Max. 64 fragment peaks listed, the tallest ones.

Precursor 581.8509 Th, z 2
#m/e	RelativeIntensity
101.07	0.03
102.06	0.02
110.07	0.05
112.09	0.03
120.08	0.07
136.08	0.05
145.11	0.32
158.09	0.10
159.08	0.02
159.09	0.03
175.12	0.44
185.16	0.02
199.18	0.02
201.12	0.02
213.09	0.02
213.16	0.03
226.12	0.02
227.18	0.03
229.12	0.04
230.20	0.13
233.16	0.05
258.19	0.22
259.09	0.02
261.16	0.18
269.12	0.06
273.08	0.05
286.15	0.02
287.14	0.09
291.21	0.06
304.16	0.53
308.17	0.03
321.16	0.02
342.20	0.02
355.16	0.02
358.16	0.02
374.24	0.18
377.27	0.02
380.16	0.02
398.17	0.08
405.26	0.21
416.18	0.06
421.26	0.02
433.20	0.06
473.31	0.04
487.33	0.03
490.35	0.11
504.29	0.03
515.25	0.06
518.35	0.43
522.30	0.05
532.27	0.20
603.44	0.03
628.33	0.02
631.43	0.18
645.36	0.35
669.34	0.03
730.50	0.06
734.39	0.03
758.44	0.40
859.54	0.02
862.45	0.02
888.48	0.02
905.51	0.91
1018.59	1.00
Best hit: (itraq4)-LFLIVEER - 99%
Modifications: an iTRAQ 4-plex tag on the N-terminus; Elemental formula: C52[13C]3H91N12[15N]O14; Precursor error: -0.6 ppm; Matched intensity: 77%; Protein: Dynein regulatory complex subunit 7 (Drc7, Q6V3W6)
What each peak is: {"immonium E": 102.06, "immonium R-NH3": 112.09, "immonium F": 120.08, "whole tag": 145.11, "y1-NH3": 158.09, "y1": 175.12, "int. IV-CO": 185.16, "int. LI-CO": 199.18, "int. VE-CO": 201.12, "int. IV": 213.16, "int. LI": 227.18, "int. VE": 229.12, "a1": 230.20, "int. FL-CO": 233.16, "b1": 258.19, "int. EE": 259.09, "int. FL": 261.16, "y2-H2O": 286.15, "y2-NH3": 287.14, "y2": 304.16, "int. IVE": 342.20, "int. VEE": 358.16, "int. FLI": 374.24, "a2": 377.27, "b2": 405.26, "y3-NH3": 416.18, "y3": 433.20, "int. FLIV": 473.31, "a3": 490.35, "y4-NH3": 515.25, "b3": 518.35, "y4": 532.27, "a4": 603.44, "y5-NH3": 628.33, "b4": 631.43, "y5": 645.36, "b5": 730.50, "y6": 758.44, "b6": 859.54, "y7-NH3": 888.48, "y7": 905.51}

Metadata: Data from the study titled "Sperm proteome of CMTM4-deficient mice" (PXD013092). The sample is from Mus musculus. The sample: material: sperm; itraq mix: Cmtm4 knockout and wild type. Cleaved with trypsin. Acquired on Q Exactive.